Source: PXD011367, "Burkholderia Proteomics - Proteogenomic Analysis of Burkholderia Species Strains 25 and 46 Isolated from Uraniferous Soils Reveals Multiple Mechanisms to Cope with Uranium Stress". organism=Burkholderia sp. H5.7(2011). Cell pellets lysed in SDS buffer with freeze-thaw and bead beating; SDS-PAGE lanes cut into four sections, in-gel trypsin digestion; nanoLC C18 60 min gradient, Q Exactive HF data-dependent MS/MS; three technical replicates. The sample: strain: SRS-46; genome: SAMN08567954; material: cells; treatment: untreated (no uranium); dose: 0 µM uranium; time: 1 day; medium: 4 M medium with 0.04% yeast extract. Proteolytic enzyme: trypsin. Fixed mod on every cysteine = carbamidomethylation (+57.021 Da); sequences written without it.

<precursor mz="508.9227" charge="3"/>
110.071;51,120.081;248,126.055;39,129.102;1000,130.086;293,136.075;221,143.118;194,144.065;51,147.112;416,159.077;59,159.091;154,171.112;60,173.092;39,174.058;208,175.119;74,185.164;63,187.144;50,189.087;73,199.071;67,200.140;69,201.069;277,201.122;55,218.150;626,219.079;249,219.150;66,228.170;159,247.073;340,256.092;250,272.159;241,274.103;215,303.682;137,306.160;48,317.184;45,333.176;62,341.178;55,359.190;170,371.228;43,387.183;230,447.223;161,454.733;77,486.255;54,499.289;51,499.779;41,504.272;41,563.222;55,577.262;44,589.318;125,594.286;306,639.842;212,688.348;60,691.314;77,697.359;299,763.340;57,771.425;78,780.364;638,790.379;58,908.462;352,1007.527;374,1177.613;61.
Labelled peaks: {"y1 +K": 147.112, "y2 +A": 218.150, "y3 +D": 333.176, "y4 +N": 447.223, "y5 +F": 594.286, "y6 +W": 780.364, "y7 +K": 908.462, "y7++": 454.733, "y8 +V": 1007.527, "y8++": 504.272, "y10++ +GI": 589.318, "y11++ +T": 639.842, "y12++ +D": 697.359, "b2 +MD": 247.073, "y1-H2O": 129.102, "y1-NH3": 130.086, "y2-H2O": 200.140, "y2-NH3": 201.122, "y5-NH3": 577.262, "y6-NH3": 763.340, "y12-H2O++": 688.348, "a2": 219.079, "GI-CO internal": 143.118, "TG internal": 159.077, "GI internal": 171.112, "VK internal": 228.170, "DTG-H2O internal": 256.092, "TGI internal": 272.159, "DTG internal": 274.103, "TGIV internal": 371.228, "DTGI internal": 387.183, "WFND internal": 563.222, "F immonium": 120.081, "W immonium": 159.091}
Rank 1: MDTGIVKWFNDAK
Reliability: 99%
Modified residues: none | Share of listed intensity explained: 78% | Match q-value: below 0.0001 | Order taken from the database: G4-I5